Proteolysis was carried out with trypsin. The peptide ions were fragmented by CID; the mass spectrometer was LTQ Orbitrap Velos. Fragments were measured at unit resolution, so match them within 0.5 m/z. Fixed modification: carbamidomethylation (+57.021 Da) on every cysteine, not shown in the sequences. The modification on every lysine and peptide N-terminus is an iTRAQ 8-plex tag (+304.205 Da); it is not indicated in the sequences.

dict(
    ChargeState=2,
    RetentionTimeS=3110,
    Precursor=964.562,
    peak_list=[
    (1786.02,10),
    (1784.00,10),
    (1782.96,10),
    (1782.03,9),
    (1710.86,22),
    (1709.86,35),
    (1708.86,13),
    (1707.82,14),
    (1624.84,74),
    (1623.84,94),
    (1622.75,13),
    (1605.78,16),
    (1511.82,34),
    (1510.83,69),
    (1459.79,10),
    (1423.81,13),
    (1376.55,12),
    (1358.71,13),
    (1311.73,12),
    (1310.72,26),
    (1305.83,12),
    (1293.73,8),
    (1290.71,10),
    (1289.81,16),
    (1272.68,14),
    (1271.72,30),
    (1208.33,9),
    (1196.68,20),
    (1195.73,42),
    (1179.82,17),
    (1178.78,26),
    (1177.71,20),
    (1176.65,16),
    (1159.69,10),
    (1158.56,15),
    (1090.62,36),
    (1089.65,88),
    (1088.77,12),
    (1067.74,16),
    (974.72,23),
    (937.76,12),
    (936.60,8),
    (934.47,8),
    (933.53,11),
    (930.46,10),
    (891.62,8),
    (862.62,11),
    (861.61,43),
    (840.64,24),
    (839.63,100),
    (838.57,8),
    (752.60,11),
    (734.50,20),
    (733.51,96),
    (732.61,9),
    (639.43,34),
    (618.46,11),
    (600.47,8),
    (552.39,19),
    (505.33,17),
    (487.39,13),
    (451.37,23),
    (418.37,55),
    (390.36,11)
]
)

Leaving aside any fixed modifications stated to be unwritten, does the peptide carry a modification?
The answer is no.

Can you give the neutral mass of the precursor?
1927.109 Da. Working: subtract the proton mass 1.00728 from the m/z, then multiply by 2.

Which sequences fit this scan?
ISLDQIDSLSTK [almost certain]

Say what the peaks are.
a1 390.36
b1 418.37
y1 451.37
b2-H2O 487.39
b2 505.33
y2 552.39
b3-H2O 600.47
b3 618.46
y3 639.43
b4 733.51
y4 752.60
y5 839.63
y5 13C 840.64
b5 861.61
b5 13C 862.62
y6-H2O 936.60
b6 974.72
y7 1067.74
b7 1089.65
b7 13C 1090.62
b8 1176.65
y8-H2O 1177.71
y8 1195.73
y8 13C 1196.68
b9-H2O 1271.72
b9-H2O 13C 1272.68
b9 1289.81
b9 13C 1290.71
y9-NH3 1293.73
y9 1310.72
y9 13C 1311.73
b10-H2O 1358.71
y10 1423.81
b11-H2O 1459.79
y11 1510.83
y11 13C 1511.82

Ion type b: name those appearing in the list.
b1, b2, b3, b4, b5, b6, b7, b8 and b9.

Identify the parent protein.
DNA primase large subunit (Prim2, O89044, Rattus norvegicus), residues 271 to 282.

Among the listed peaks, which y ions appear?
y1, y2, y3, y4, y5, y7, y8, y9, y10 and y11.

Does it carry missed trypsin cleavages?
None.